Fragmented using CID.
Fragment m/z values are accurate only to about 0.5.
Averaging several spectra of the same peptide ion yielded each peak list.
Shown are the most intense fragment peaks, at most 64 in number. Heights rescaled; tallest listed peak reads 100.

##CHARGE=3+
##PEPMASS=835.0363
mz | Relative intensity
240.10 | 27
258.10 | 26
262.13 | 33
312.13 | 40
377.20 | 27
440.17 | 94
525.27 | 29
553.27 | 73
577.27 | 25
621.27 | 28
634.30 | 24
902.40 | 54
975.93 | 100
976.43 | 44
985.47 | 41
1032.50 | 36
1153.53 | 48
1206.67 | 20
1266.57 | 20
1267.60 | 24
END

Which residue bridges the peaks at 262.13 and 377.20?
For a gap of 115.07, the match is aspartate (D), with residue mass 115.03.

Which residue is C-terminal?
Arginine [R].

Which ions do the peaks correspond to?
262.13 -> y2, 377.20 -> y3, 621.27 -> y5, 985.47 -> y8, 1153.53 -> y10, 577.27 -> y10 2+, 1267.60 -> y11, 634.30 -> y11 2+, 902.40 -> y15 2+, 975.93 -> y16 2+, 1032.50 -> y17 2+, 312.13 -> b3, 440.17 -> b4, 553.27 -> b5, 525.27 -> a5

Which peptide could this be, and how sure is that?
Q[Gln->pyro-Glu]AEQLFNQMYNPAHNIEDDSR (0.99)

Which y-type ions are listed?
y2, y3, y5, y8, y10, y11, y15, y16 and y17.

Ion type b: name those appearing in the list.
b3, b4 and b5.

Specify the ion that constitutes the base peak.
That's y16 2+ at m/z 975.93, in other words the last 16 residues (FNQMYNPAHNIEDDSR), charge 2+.

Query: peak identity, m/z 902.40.
The signal at m/z 902.40 is annotated y15 2+: the last 15 residues (NQMYNPAHNIEDDSR), charge 2+.